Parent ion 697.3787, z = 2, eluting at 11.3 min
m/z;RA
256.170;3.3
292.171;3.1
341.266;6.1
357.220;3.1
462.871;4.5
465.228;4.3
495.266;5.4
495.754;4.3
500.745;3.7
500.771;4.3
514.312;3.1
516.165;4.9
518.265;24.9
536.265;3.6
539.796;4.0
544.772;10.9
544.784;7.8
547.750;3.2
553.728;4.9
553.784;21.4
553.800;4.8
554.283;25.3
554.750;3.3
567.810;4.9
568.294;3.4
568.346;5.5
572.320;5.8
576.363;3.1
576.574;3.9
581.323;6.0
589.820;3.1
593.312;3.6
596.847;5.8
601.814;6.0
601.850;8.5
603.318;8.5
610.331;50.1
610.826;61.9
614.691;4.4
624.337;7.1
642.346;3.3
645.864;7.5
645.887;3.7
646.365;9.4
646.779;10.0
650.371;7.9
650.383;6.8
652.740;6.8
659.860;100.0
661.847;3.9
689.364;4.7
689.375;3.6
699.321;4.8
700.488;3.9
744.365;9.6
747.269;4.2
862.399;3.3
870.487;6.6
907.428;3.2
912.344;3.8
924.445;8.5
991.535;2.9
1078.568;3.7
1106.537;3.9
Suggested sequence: ASKARDDYKALVG, near certain
Formula: C60H100N18O20
Monoisotopic mass: 1392.7361 Da
Explained intensity: 47%
Bond coverage: 9 of 12
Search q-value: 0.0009
Protein: Ras GTPase-activating-like protein IQGAP2 (Iqgap2, Q3UQ44)
Precursor neutral mass: 1392.743 Da
Order not fixed by the main ion series: S2-K3, A4-R5
Peaks accounted for: 514.312: b5 | 518.265: b9^2 | 544.772: b10-H2O^2 | 553.784: b10^2 | 554.283: y10^2 | 601.814: b11-NH3^2 | 610.331: b11^2 | 650.383: y6 | 659.860: b12^2 | 661.847: y12^2 | 744.365: b7 | 907.428: b8 | 1078.568: a10 | 1106.537: b10

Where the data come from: The sample was prepared from Mus musculus. Sample conditions: material: liver; extract: endogenous peptide extract. These peptides were analyzed without prior protease digestion. Instrument for these spectra: timsTOF HT.